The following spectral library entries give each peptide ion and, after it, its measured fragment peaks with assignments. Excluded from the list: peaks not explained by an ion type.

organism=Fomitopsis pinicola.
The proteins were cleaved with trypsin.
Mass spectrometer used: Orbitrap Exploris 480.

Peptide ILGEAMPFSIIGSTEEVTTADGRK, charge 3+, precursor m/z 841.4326
171.113 83 int(LG)
187.072 178 int(GE)
199.181 966 a2
201.125 55 int(SI)
217.134 189 int(PF-CO)
227.176 443 b2
245.130 109 int(PF)
258.109 435 int(GEA)
284.197 144 b3
300.155 149 int(LGE)
314.150 136 int(PFS-H2O)
332.162 256 int(PFS)
360.235 385 y3
371.193 272 int(LGEA)
389.150 109 int(GEAM)
445.245 161 int(PFSI)
456.283 100 a5
484.275 72 b5
546.301 63 y5
558.328 115 int(PFSII)
647.342 166 y6
675.827 96 y13(2+)
732.376 87 y14(2+)
748.395 336 y7
832.430 103 y16(2+)
847.459 147 y8
905.965 69 y17(2+)
928.461 59 b9-H2O
945.485 108 y18-H2O(2+)
954.489 999 y18(2+)
976.508 132 y9
1020.011 135 y19(2+)
1105.544 166 y10
1148.563 240 y22(2+)
1206.596 164 y11
1293.630 185 y12
1332.641 97 y13-H2O
1350.649 891 y13
1463.729 568 y14
1576.827 109 y15
1663.859 143 y16
1907.990 153 y18
Confidence in the match: secure, 99%

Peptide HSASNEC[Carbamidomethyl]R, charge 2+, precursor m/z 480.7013
158.092 68 y1-NH3
175.119 65 y1
197.103 107 a2
225.098 380 b2
335.149 214 y2
471.697 207 precursor-H2O(2+)
472.190 78 precursor-NH3(2+)
665.268 137 y5
736.301 526 y6
805.324 107 y7-H2O
806.311 73 y7-NH3
823.335 999 y7
Confidence in the match: secure, 99%

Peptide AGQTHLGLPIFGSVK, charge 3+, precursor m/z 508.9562
120.081 390 Imm-F
129.066 182 b2
129.102 270 y1-H2O
130.086 173 y1-NH3
147.113 305 y1
183.149 642 int(LP-CO)
211.144 188 int(LP)
239.115 88 b3-H2O
246.183 121 y2
372.227 119 y4-H2O
374.223 418 y7(2+)
390.235 295 y4
467.233 122 a5
495.235 103 b5
519.284 105 y5-H2O
537.305 999 y5
608.319 122 b6
650.387 372 y6
665.335 522 b7
747.443 558 y7
750.426 126 a8
778.424 565 b8
917.535 212 y9
Confidence in the match: secure, 99%